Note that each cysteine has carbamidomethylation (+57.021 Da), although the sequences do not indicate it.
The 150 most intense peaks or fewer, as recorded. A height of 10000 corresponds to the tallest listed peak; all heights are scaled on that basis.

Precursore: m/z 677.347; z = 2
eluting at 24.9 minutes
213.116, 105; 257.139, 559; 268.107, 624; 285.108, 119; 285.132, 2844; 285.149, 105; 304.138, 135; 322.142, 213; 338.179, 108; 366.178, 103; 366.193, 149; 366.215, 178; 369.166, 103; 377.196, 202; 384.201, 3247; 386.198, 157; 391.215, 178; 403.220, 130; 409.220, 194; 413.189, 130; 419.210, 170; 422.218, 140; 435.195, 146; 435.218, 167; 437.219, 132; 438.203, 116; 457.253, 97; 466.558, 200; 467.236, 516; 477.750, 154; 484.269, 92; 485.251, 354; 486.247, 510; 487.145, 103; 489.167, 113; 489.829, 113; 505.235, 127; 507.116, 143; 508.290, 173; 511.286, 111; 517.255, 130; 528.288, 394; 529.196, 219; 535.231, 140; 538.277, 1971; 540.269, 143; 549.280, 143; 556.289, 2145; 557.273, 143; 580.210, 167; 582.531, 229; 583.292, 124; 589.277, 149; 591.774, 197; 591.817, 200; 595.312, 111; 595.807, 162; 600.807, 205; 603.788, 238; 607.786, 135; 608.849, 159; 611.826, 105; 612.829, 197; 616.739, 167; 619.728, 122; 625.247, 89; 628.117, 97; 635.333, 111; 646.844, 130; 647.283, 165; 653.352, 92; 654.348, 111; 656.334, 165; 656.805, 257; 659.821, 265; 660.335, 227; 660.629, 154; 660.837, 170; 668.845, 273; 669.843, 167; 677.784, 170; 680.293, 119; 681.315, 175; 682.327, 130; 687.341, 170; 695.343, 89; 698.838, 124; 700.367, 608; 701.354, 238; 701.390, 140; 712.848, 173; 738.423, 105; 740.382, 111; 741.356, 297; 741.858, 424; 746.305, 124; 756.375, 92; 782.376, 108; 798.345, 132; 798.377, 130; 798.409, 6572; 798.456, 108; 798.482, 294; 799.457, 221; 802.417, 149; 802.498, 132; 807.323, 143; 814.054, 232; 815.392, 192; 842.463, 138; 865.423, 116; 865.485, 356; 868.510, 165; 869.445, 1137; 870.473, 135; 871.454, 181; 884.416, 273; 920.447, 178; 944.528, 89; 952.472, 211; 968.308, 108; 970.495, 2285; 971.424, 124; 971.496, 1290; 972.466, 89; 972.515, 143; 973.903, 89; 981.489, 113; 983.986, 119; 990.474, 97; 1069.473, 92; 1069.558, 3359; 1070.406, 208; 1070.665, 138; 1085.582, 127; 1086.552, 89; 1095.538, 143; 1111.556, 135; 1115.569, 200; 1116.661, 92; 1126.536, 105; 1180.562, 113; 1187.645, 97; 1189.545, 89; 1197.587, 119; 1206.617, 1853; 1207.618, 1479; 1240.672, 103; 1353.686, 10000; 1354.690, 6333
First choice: FHVTAPPVASGDR
Est. probability: 99%
Calculated mass: 1352.6837 Da | Matched intensity: 71% | Cleavages seen: 7 of 12 | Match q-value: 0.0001 | From protein: Beta-barrel assembly machine (BAM) protein BamB (bamB, A0A0H3C8T6) | Location: 118-130 | Taxon: Caulobacter vibrioides
Fragment annotation: a2 (257.139); b2 (285.132); internal HVT (338.179); b3-H2O (366.193); b3 (384.201); internal HVTA (409.220); y9++ (435.218); a4 (457.253); b4-H2O (467.236); b4 (485.251); y5 (505.235); a5 (528.288); b5-H2O (538.277); b5 (556.289); b6-H2O (635.333); precursor-NH3++ (668.845); y7 (701.354); y8 (798.409); y9 (869.445); y10-H2O (952.472); y10 (970.495); y10 13C (971.496); y11 (1069.558); y12 (1206.617); y12 13C (1207.618); precursor (1353.686); precursor 13C (1354.690)

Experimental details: The sample was obtained from Caulobacter vibrioides NA1000. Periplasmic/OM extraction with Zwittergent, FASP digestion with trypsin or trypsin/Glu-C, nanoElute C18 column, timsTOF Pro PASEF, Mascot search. The sample: strain: NA1000; medium: PYE. The digest was prepared with trypsin. Acquired on timsTOF Pro.